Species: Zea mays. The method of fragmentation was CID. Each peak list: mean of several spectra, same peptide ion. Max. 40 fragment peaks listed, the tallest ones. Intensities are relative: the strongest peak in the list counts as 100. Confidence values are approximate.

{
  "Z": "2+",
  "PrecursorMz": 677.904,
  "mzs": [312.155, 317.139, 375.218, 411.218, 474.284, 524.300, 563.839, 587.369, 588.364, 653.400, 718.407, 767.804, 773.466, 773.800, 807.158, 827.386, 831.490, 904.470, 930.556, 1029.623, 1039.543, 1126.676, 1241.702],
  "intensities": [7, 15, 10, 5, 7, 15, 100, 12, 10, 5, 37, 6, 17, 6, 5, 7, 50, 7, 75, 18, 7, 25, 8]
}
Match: IDPVVIMLVIDK 0.99
Modifications: none
Molecular formula: C63H111N13O17S
Bond coverage: 9 of 11
Residues the ladder does not order: I10-K12
Marked peaks:
m/z 312.155: int. DPV
m/z 375.218: y3
m/z 411.218: int. DPVV
m/z 474.284: y4
m/z 524.300: b5
m/z 563.839: y10^2+
m/z 587.369: y5
m/z 653.400: int. PVVIML
m/z 718.407: y6
m/z 831.490: y7
m/z 930.556: y8
m/z 1029.623: y9
m/z 1126.676: y10
m/z 1241.702: y11